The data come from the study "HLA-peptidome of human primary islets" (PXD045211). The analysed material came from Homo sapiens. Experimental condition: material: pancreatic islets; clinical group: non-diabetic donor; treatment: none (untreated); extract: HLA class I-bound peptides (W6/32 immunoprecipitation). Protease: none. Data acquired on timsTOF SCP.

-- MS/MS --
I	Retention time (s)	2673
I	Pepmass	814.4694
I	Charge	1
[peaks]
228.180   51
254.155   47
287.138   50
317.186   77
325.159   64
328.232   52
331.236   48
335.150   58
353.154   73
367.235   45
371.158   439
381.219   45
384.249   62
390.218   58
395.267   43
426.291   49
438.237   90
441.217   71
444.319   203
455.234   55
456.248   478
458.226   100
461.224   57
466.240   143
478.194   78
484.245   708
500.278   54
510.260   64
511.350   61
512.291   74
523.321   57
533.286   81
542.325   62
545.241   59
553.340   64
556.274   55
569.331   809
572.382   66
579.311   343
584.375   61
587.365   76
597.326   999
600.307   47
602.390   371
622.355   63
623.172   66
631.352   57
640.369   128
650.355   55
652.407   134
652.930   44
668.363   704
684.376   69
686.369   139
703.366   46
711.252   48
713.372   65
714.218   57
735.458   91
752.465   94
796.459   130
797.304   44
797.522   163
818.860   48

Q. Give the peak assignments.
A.
- 331.236: y3 +LAK
- 444.319: y4 +L
- 602.390: y6 +GT
- 371.158: b4
- 484.245: b5 +L
- 597.326: b6 +L
- 668.363: b7 +A
- 584.375: y6-H2O
- 579.311: b6-H2O
- 650.355: b7-H2O
- 456.248: a5
- 569.331: a6
- 640.369: a7
- 796.459: p-H2O

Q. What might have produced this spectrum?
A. PDGTLLAK
Posterior probability: 98%

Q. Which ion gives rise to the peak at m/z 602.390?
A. Ion y6 is the peak at m/z 602.390: the last 6 residues (GTLLAK), charge 1+.